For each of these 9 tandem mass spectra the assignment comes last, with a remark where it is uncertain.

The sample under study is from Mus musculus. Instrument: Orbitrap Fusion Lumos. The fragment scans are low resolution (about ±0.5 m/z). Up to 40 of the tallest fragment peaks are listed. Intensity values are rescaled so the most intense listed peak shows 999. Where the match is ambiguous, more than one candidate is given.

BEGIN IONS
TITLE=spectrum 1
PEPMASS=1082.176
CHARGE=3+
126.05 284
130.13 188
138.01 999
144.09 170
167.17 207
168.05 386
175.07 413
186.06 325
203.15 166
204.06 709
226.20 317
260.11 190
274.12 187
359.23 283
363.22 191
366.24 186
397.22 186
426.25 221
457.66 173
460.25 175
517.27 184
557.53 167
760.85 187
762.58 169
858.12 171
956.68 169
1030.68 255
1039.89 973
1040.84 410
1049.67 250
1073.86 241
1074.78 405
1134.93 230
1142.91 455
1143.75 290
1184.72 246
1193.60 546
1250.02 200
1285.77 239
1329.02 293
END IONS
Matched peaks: none
Likeliest peptide: unidentified

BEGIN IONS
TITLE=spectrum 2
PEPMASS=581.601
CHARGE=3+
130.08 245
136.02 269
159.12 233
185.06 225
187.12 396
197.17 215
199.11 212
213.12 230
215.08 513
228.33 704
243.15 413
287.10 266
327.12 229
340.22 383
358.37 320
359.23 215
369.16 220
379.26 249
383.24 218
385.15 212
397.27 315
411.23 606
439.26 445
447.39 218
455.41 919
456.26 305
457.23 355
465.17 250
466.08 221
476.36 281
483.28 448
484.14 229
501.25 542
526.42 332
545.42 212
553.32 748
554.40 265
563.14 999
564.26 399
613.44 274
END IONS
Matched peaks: 243.15 b(2), 340.22 b(3)-H2O, 358.37 b(3) or y(4)-H3PO4, 385.15 y(3), 439.26 b(4)-H2O or y(4)-NH3, 455.41 y(5)-H3PO4, 456.26 y(4), 457.23 b(4), 526.42 y(6)-H3PO4, 553.32 y(5), 554.40 y(5)+i, 613.44 y(7)-H3PO4
Likeliest peptide: EIDVLEFGESAPAAS[Phospho]K
How sure: 0.99
Alternative assignments: -
Modifications: phosphorylation on S15
Elemental formula: C73H116N17O30P

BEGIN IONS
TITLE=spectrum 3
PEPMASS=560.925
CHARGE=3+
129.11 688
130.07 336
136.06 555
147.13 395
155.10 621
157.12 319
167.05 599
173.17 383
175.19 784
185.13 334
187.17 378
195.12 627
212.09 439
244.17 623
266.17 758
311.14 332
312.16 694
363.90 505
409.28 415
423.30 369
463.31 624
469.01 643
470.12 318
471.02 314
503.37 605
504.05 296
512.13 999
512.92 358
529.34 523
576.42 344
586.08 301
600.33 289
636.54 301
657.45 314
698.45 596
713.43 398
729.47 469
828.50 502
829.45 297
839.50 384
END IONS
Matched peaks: 157.12 y(1)-H2O, 175.19 y(1), 312.16 b(3)-H3PO4, 504.05 b(9)-H3PO4^2, 529.34 y(9)^2, 576.42 y(5), 586.08 y(10)^2, 636.54 y(11)^2, 713.43 y(6), 828.50 y(7), 829.45 y(7)+i
Likeliest peptide: S[Phospho]LETLTQDHSNTVR
How sure: 0.90
Alternative assignments: SLET[Phospho]LTQDHSNTVR, probability 0.05
Positional isomers that this scan does not fully resolve.
Modifications: phosphorylation on S1
Elemental formula: C65H110N21O29P

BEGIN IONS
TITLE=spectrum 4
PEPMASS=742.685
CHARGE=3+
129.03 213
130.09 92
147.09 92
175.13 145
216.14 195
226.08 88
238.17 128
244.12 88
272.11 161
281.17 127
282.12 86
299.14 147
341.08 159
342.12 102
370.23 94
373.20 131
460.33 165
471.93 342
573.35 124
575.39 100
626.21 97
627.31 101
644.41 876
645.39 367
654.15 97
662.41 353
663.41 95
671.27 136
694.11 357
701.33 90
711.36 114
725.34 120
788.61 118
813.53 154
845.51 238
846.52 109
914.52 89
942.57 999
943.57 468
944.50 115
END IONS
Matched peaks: 175.13 y(1), 216.14 b(2), 272.11 y(2), 370.23 b(7)^2, 373.20 y(3), 460.33 y(4), 471.93 y(9)^2, 573.35 y(5), 701.33 y(6) or y(14)^2, 845.51 y(8), 846.52 y(8)+i, 914.52 b(10)-H3PO4, 942.57 y(9), 943.57 y(9)+i
Likeliest peptide: SKS[Phospho]PASTSSVNGTPGSQLSTPR
How sure: 0.60
Alternative assignments: SKSPAS[Phospho]TSSVNGTPGSQLSTPR, probability 0.10; SKSPASTSSVNGT[Phospho]PGSQLSTPR, probability 0.10; SKSPASTS[Phospho]SVNGTPGSQLSTPR, probability 0.05; something else, probability 0.15
Positional isomers that this scan does not fully resolve.

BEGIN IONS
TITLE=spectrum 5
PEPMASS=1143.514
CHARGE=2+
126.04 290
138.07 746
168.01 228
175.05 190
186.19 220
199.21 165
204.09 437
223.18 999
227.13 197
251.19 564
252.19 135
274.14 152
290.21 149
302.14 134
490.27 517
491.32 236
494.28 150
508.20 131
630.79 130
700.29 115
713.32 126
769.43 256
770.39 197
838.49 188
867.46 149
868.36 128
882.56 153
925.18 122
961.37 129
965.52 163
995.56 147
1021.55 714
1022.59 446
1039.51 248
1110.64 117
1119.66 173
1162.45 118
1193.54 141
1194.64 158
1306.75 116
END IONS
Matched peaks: none
Likeliest peptide: not identified

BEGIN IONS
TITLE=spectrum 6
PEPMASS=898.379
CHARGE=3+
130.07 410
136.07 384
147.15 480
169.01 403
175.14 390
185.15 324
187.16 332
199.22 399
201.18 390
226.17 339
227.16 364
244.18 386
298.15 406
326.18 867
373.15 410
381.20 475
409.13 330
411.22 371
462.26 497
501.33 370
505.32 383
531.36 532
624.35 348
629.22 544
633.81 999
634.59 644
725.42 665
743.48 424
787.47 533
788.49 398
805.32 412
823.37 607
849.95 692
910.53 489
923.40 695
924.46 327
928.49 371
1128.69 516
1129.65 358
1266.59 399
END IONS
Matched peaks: none
Likeliest peptide: unknown

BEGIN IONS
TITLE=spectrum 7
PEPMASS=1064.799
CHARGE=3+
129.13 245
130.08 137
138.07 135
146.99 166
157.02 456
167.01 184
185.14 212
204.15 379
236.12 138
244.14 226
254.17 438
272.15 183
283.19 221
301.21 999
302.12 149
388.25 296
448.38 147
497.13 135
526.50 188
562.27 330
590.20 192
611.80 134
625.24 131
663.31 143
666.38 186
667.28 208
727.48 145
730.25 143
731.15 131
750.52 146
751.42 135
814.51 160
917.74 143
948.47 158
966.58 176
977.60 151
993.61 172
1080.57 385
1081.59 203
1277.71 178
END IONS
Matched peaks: none
Likeliest peptide: not identified

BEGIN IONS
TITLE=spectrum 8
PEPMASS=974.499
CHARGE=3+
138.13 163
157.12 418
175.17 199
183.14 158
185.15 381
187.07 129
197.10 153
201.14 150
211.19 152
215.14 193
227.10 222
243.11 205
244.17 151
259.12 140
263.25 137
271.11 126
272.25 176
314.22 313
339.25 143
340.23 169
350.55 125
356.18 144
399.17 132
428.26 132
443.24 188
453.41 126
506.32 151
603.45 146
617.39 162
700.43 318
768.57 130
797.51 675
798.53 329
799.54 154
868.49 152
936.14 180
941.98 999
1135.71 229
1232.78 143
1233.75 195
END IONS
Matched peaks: none
Likeliest peptide: none found

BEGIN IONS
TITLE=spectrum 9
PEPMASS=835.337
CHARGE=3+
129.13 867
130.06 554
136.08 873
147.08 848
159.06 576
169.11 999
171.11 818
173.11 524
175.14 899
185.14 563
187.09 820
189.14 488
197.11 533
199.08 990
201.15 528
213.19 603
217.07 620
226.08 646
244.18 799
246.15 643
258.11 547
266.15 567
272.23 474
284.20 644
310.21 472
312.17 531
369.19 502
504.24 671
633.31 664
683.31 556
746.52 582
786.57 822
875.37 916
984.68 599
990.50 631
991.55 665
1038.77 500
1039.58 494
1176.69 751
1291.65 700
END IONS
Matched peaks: 159.06 W immonium, 175.14 y(1), 189.14 a(2), 199.08 b(2)-H2O, 217.07 b(2), 246.15 y(2), 312.17 b(3)-H2O, 369.19 b(4)-H2O, 504.24 y(4), 633.31 y(5), 746.52 y(6), 875.37 y(7), 990.50 y(8), 1176.69 y(9), 1291.65 y(10)
Likeliest peptide: ESLGSEEES[Phospho]GKDWDELEEEAR
How sure: 0.80
Alternative assignments: ESLGS[Phospho]EEESGKDWDELEEEAR, probability 0.15
Positional isomers that this scan does not fully resolve.